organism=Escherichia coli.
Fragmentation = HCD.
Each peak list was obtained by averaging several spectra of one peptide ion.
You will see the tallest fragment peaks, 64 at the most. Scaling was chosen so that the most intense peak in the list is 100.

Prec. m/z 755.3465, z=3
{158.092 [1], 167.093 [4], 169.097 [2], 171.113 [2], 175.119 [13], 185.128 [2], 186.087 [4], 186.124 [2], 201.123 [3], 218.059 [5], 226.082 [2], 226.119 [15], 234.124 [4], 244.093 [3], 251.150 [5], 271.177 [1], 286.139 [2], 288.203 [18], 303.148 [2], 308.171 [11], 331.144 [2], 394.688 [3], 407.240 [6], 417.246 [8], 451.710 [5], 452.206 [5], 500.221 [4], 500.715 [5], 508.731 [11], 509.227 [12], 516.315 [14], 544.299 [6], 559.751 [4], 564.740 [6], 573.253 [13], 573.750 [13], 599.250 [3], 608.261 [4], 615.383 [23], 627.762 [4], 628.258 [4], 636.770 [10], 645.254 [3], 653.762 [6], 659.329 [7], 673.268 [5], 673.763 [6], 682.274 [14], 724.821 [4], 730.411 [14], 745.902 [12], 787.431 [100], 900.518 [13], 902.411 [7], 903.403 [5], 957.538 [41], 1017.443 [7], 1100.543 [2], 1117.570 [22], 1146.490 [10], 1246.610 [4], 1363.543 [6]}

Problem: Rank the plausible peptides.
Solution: [+58.0055]-LHVHDENNEC[+58.0055]GIGDVVEIR (prob. 99%)

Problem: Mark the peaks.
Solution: 158.092 [y1-NH3], 171.113 [GI internal], 175.119 [y1], 226.082 [EN-H2O internal], 244.093 [EN internal], 271.177 [y2-NH3], 286.139 [IGD internal], 288.203 [y2], 417.246 [y3], 452.206 [b7++], 500.221 [b8-H2O++], 500.715 [b8-NH3++], 509.227 [b8++], 516.315 [y4], 564.740 [b9-H2O++], 573.750 [b9++], 615.383 [y5], 645.254 [b10-H2O++], 673.763 [b11-H2O++], 730.411 [y6], 787.431 [y7], 900.518 [y8], 903.403 [b7], 957.538 [y9], 1017.443 [b8], 1100.543 [y10-H2O], 1146.490 [b9]